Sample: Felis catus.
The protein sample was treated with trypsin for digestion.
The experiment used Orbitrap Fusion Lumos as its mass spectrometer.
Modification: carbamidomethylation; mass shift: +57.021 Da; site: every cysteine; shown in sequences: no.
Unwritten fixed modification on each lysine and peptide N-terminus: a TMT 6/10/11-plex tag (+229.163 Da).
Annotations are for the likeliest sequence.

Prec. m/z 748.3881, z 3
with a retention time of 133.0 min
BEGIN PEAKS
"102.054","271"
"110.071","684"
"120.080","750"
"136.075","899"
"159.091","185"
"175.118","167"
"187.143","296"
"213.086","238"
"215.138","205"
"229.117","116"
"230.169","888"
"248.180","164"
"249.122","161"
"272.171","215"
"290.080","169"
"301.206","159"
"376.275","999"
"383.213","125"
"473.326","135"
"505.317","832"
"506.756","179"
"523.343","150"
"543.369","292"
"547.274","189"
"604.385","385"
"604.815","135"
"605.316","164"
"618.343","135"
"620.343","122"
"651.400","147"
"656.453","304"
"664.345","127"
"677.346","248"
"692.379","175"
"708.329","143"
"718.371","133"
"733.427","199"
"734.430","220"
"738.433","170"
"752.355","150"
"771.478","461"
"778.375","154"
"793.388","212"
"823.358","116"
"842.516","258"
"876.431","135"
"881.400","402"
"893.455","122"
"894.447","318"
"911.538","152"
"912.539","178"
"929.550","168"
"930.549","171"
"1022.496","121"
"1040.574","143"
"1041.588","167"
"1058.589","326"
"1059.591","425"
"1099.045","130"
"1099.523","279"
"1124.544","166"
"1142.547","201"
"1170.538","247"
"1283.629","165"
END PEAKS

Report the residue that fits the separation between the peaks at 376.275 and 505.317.
Measured gap 129.042 versus residue mass 129.043: a match to glutamate (E).

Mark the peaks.
376.28 → y1
505.32 → y2
604.39 → y3
733.43 → y4
893.46 → y5
1022.50 → y6
543.37 → b3
656.45 → b4
771.48 → b5
842.52 → b6
929.55 → b7
1058.59 → b8
876.43 → y5-NH3
911.54 → b7-H2O
1040.57 → b8-H2O
102.05 → Imm-E
136.08 → Imm-Y
230.17 → intact tag
930.55 → b7 M+1
1059.59 → b8 M+1

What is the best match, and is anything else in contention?
VTLLDASEYECEVEK
Estimated confidence: 99%
Also possible: n/a

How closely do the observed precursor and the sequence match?
Error in ppm: -0.9 (calculated m/z 748.3888).

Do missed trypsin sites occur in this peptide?
Missed cleavages: none.